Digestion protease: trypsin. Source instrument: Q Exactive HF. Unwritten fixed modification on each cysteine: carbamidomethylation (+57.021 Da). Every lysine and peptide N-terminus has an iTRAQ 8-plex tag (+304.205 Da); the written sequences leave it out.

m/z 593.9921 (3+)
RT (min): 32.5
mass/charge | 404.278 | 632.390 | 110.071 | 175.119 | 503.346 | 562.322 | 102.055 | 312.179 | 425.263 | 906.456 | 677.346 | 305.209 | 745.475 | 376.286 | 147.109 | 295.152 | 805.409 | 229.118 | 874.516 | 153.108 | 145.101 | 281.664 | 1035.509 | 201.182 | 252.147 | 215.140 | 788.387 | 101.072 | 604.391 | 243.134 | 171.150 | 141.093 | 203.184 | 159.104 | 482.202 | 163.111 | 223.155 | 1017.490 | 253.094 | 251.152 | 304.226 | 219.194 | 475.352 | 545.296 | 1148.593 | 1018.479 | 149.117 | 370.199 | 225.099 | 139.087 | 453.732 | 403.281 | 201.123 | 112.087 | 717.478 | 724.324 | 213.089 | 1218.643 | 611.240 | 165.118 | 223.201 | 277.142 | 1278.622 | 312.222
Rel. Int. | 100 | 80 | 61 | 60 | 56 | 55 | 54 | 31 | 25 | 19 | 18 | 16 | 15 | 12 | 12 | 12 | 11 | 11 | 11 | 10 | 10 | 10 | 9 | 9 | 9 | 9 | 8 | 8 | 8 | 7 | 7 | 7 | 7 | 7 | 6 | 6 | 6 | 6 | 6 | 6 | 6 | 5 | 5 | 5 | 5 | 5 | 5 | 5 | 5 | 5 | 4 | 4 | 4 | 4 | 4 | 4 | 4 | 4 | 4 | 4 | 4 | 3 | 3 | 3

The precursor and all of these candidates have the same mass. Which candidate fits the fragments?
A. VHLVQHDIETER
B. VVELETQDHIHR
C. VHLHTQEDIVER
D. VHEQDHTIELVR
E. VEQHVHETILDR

B
Looking at matched b and y ions, we get 2 for A, 17 for B, 2 for C, 2 for D and 2 for E.

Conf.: confident, 99%
Matched peaks: 404.278 is b1, 632.390 is b3, 110.071 is imm(H), 175.119 is y1, 503.346 is b2, 562.322 is y4, 102.055 is imm(E), 312.179 is y2, 425.263 is y3, 906.456 is y7, 677.346 is y5, 745.475 is b4, 376.286 is a1, 295.152 is y2-NH3, 805.409 is y6, 229.118 is internal-VE, 874.516 is b5, 281.664 is y4 2+, 1035.509 is y8, 215.140 is internal-EL-CO, 788.387 is y6-NH3, 101.072 is imm(Q), 604.391 is a3, 243.134 is internal-EL, 482.202 is internal-TQDH, 223.155 is internal-HI-CO, 1017.490 is y8-H2O, 253.094 is internal-DH, 251.152 is internal-HI, 475.352 is a2, 545.296 is y4-NH3, 1148.593 is y9, 1018.479 is y8-NH3, 225.099 is internal-DH-CO, 453.732 is y7 2+, 201.123 is internal-VE-CO, 112.087 is imm(R-NH3), 717.478 is a4, 1218.643 is b8